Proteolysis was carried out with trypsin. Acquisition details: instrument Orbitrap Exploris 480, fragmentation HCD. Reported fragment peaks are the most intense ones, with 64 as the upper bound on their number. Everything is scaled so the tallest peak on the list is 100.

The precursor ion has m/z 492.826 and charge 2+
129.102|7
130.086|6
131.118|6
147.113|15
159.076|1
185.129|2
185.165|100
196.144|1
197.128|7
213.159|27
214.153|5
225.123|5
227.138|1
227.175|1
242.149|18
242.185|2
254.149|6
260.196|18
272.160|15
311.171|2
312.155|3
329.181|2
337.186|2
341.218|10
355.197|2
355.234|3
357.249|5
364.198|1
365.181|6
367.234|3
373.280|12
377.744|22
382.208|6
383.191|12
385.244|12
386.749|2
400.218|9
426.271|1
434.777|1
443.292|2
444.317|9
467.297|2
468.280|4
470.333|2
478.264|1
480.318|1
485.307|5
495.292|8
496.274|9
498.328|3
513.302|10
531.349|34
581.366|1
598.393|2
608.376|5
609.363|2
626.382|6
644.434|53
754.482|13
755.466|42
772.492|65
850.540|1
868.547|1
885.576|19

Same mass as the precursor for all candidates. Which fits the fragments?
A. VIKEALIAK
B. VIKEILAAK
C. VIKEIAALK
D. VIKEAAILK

Answer: D (VIKEAAILK).

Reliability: 99%
Peaks accounted for: {"129.102": "y1-18", "130.086": "y1-17", "147.113": "y1", "185.129": "int AI", "185.165": "a2", "213.159": "b2", "227.138": "b4-17(2+)", "227.175": "int IL", "242.185": "y2-18", "260.196": "y2", "311.171": "int KEA-18", "329.181": "int KEA", "373.280": "y3", "377.744": "y7-18(2+)", "386.749": "y7(2+)", "400.218": "int KEAA", "434.777": "y8-17(2+)", "443.292": "y8(2+)", "444.317": "y4", "498.328": "y5-17", "626.382": "y6-18", "754.482": "y7-18", "755.466": "y7-17", "772.492": "y7", "868.547": "y8-17", "885.576": "y8"}